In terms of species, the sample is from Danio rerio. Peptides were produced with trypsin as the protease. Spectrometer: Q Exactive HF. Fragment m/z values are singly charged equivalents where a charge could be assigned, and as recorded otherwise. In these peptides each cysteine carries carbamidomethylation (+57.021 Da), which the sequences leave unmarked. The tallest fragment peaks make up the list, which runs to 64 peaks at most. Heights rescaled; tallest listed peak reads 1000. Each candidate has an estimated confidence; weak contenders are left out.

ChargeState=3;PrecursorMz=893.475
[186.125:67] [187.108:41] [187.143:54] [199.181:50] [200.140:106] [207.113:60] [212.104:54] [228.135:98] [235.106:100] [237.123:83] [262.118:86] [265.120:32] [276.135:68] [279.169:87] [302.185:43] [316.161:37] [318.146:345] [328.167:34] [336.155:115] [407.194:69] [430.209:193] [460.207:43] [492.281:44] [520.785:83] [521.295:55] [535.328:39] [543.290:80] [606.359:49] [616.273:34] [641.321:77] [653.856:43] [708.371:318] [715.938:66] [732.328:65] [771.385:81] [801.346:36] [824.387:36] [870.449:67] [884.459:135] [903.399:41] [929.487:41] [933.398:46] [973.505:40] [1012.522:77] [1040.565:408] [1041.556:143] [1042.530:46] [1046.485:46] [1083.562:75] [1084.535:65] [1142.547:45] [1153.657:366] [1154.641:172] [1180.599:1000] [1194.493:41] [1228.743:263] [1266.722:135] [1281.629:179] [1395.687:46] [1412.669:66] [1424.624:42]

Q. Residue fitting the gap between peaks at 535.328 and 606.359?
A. gap=71.031; residue=alanine (A); residue mass=71.037

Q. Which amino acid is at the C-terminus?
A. The residue is lysine (K).

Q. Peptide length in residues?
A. Its length is 24 residues.

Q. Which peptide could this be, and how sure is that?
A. KGELEDVVLGLLMTPAQYDAFQLK, high

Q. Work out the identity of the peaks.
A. 186.125 (b2+); 276.135 (int FQ); 492.281 (b9++); 520.785 (b10++); 535.328 (y4+); 606.359 (y5+); 641.321 (y11++); 771.385 (b7+); 870.449 (b8+); 884.459 (y7+); 1012.522 (y8+); 1040.565 (b10+); 1083.562 (y9+); 1153.657 (b11+); 1180.599 (y10+); 1266.722 (b12+); 1281.629 (y11+); 1395.687 (y12-NH3+); 1412.669 (y12+)